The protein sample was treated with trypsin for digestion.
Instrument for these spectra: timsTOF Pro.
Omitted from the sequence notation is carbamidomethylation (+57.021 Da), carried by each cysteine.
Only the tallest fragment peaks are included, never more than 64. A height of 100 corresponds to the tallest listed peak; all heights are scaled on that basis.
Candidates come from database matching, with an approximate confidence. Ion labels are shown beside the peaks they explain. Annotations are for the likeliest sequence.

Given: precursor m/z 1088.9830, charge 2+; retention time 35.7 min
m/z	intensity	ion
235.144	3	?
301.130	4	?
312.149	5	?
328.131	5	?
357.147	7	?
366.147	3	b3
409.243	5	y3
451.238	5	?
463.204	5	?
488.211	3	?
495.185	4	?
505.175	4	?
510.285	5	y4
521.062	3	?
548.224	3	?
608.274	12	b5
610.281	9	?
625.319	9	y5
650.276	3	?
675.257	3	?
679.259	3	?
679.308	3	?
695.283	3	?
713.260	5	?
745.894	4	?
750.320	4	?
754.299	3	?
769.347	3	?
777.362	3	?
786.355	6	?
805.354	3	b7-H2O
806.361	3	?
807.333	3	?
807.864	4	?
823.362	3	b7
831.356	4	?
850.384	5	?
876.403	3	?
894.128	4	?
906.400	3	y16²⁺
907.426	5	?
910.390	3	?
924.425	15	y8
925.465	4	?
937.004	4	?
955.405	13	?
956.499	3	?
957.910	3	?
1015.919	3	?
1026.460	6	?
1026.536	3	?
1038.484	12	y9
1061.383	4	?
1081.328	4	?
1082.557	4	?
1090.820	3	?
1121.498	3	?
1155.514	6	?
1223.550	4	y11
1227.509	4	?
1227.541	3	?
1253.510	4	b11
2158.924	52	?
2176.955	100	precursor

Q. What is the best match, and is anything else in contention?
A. FSMIESQMANNPDSDTYVK (confident)

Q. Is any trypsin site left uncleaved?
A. The peptide contains none.